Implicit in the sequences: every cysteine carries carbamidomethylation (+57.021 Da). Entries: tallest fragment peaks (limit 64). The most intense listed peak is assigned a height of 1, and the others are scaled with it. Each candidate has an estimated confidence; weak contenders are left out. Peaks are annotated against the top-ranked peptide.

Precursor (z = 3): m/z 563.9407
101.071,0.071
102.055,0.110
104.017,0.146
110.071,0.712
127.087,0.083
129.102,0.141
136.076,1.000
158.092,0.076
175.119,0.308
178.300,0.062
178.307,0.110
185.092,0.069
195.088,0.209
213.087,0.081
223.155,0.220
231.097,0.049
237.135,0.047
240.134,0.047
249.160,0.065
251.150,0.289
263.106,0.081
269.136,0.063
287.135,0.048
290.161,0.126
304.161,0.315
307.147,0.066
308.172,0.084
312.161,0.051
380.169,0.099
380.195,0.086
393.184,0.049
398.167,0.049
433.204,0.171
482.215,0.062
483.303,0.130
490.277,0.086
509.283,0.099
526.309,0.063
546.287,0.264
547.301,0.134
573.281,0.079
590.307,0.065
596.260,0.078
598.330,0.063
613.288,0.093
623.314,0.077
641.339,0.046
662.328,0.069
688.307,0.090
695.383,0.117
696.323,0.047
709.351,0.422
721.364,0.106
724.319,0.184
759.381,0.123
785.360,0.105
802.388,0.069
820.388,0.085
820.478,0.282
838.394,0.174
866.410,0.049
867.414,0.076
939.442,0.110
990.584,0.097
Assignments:
175.119 → y_1 +R
304.161 → y_2 +E
433.204 → y_3 +E
546.287 → y_4 +L
709.351 → y_5 +Y
838.394 → y_6 +E
939.442 → y_7 +T
251.150 → b_2 +HL
623.314 → b_5 +KED
312.161 → b_5++
158.092 → y_1-NH3
287.135 → y_2-NH3
820.388 → y_6-H2O
490.277 → b_4-H2O
223.155 → a_2
213.087 → TE-H2O internal
231.097 → TE internal
101.071 → immonium Q
102.055 → immonium E
110.071 → immonium H
136.076 → immonium Y
Match: HLKEDQTEYLEER
Reliability: firm, 99%
Alternatives: none
PTMs: none
Molecular formula: C72H112N20O27
Error: -0.2 ppm
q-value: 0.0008
Observed mass: 1688.800 Da
Order taken from the database: H1-L2, K3-D5

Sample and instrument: The sample material stems from Scylla paramamosain. Protein digestion was performed with trypsin. Which instrument and fragmentation? Orbitrap Fusion Lumos and HCD.